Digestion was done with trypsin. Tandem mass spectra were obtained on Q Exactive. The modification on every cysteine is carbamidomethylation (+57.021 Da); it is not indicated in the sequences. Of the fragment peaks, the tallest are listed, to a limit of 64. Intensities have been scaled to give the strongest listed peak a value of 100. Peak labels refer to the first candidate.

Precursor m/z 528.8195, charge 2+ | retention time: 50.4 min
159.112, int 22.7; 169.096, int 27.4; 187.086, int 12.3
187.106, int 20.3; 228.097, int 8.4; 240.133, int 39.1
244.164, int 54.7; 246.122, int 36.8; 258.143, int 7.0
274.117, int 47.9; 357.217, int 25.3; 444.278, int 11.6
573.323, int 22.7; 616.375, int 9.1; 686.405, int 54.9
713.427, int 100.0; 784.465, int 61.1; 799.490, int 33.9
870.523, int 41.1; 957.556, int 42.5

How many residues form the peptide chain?
The peptide is 10 residues long.

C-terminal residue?
K (lysine).

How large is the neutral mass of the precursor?
Applying (m/z − 1.00728) × 2 yields 1055.624 Da.

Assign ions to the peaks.
244.16 = y2 +PK | 444.28 = y4 +SL | 573.32 = y5 +E | 686.41 = y6 +L | 799.49 = y7 +L | 870.52 = y8 +A | 957.56 = y9 +S | 187.11 = b2 +VS | 258.14 = b3 +A | 169.10 = b2-H2O | 240.13 = b3-H2O | 159.11 = a2

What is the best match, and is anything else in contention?
VSALLESLPK
Confidence: 99%

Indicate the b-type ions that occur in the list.
b2 and b3.

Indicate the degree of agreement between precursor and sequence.
The m/z should be 528.8186 in theory, so the error is +1.7 ppm.